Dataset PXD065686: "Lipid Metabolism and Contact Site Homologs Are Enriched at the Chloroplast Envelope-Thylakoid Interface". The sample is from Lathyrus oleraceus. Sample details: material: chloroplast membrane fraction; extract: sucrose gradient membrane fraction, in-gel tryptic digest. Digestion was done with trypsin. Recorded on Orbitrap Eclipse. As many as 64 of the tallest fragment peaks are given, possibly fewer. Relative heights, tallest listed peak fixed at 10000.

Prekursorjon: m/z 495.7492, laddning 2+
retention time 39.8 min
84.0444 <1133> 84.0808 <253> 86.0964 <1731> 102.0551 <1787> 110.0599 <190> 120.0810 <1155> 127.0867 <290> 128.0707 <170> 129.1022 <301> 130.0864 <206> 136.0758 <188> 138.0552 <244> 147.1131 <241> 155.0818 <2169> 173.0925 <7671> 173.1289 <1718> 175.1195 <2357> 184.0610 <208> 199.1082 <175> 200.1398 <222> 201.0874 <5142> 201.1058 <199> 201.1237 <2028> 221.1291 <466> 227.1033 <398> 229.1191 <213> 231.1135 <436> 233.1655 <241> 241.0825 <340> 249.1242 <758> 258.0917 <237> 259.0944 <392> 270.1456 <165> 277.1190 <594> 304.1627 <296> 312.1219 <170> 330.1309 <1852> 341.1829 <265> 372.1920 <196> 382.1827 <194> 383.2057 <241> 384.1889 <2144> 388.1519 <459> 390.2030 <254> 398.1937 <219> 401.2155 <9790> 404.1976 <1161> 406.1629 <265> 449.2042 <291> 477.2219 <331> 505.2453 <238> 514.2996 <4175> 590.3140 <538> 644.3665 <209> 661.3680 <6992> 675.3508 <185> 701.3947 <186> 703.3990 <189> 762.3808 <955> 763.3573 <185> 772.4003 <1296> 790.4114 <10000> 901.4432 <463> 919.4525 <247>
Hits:
1. AEEFLPER, 99%
Modifications: none
Monoisotopic mass: 989.4818 Da
Precursor mass error: +2.1 ppm
Cleavages seen: 7 of 7
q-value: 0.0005
Taxon: Pisum sativum
Labelled peaks: 790.4114 = y6, 401.2155 = y3, 173.0925 = a2, 661.3680 = y5, 201.0874 = b2, 514.2996 = y4, 175.1195 = y1, 384.1889 = y3-NH3, 330.1309 = b3, 102.0551 = imm E, 86.0964 = imm L/I, 772.4003 = y6-H2O, 120.0810 = imm F, 84.0444 = imm E-H2O, 249.1242 = internal EF-CO, 277.1190 = internal EF, 901.4432 = y7-H2O, 388.1519 = internal EEF-H2O, 227.1033 = internal PE, 259.0944 = internal EE, 241.0825 = internal EE-H2O, 304.1627 = y2, 406.1629 = internal EEF, 390.2030 = internal EFL, 919.4525 = y7, 383.2057 = y3-H2O, 372.1920 = internal EFL-H2O, 199.1082 = internal PE-CO, 312.1219 = b3-H2O